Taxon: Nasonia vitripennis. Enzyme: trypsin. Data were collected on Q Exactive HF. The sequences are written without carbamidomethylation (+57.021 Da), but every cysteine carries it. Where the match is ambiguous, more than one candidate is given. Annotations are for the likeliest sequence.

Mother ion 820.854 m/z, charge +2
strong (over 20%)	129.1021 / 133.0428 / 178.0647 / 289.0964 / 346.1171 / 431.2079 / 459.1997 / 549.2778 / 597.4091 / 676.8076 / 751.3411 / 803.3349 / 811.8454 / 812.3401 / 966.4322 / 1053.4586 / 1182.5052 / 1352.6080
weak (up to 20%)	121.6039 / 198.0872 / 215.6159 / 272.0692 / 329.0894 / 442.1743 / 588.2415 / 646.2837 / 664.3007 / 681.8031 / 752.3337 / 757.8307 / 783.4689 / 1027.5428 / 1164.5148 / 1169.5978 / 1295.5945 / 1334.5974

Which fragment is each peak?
{"549.28": "y4+", "664.30": "y5+", "751.34": "y6+", "966.43": "y8+", "1053.46": "y9+", "1182.51": "y10+", "1295.59": "y11+", "1352.61": "y12+", "676.81": "y12++", "289.10": "b2+", "346.12": "b3+", "459.20": "b4+", "588.24": "b5+", "129.10": "y1-H2O+", "1334.60": "y12-H2O+", "272.07": "b2-NH3+", "329.09": "b3-NH3+", "442.17": "b4-NH3+", "133.04": "a1+", "431.21": "a4+", "811.85": "precursor-H2O++", "812.34": "precursor-NH3++"}

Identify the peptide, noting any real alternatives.
CQGLESSQSDCNKK
ID confidence: near certain
Runners-up: none

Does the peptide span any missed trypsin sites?
Missed cleavages: 1; C-terminal to K13.